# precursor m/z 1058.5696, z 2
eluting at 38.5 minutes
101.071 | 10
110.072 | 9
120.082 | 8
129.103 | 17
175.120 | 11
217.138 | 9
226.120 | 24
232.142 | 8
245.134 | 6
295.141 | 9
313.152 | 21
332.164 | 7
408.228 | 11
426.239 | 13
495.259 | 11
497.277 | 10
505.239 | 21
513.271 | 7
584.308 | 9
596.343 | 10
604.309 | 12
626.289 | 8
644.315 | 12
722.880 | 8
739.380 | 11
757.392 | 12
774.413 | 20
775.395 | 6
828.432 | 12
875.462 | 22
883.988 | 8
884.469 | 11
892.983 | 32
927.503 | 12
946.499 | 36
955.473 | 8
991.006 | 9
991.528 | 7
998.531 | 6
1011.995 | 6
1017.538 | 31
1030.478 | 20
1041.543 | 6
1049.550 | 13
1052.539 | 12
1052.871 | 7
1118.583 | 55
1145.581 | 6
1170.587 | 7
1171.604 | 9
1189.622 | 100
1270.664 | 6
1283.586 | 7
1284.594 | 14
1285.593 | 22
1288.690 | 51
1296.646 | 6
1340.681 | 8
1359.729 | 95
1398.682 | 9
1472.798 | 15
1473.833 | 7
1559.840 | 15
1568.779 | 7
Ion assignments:
- 175.12: y1 +R
- 232.14: y2 +G
- 505.24: y5 +GSE
- 604.31: y6 +V
- 774.41: y8 +GL
- 875.46: y9 +T
- 946.50: y10 +A
- 1017.54: y11 +A
- 1118.58: y12 +T
- 1189.62: y13 +A
- 1288.69: y14 +V
- 1359.73: y15 +A
- 1472.80: y16 +I
- 1559.84: y17 +S
- 892.98: y19(2+) +PQ
- 245.13: b2 +MI
- 332.16: b3 +S
- 644.32: b6 +PQS
- 757.39: b7 +I
- 828.43: b8 +A
- 927.50: b9 +V
- 998.53: b10 +A
- 1171.60: y13-H2O
- 884.47: y19-NH3(2+)
- 739.38: b7-H2O
- 217.14: a2
- 1049.55: precursor-H2O(2+)
- 226.12: int(PQ)
- 295.14: int(SPQ-H2O)
- 313.15: int(SPQ)
- 426.24: int(ISPQ)
- 497.28: int(PQSIA)
- 596.34: int(PQSIAV)
- 101.07: Q immonium
Peptide: MISPQSIAVATAATGLVGSEGR (0.99)
Elemental formula: C89H154N26O31S; Error: +11.9 ppm; Explained intensity: 73%; Bond coverage: 16 of 21; Organism: Nitratidesulfovibrio vulgaris; Order not shown by the fragments: M1-I2, P4-Q5, G15-L16, G18-E20

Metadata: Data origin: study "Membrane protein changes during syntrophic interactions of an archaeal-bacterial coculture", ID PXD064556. The study covers Nitratidesulfovibrio vulgaris str. Hildenborough and Methanococcus maripaludis S2. The sample: material: whole cells; medium: CCMA medium, anaerobic, 37 °C; time: stationary phase. Proteolysis: trypsin. The instrument was Orbitrap Exploris 480, and the fragmentation method was HCD.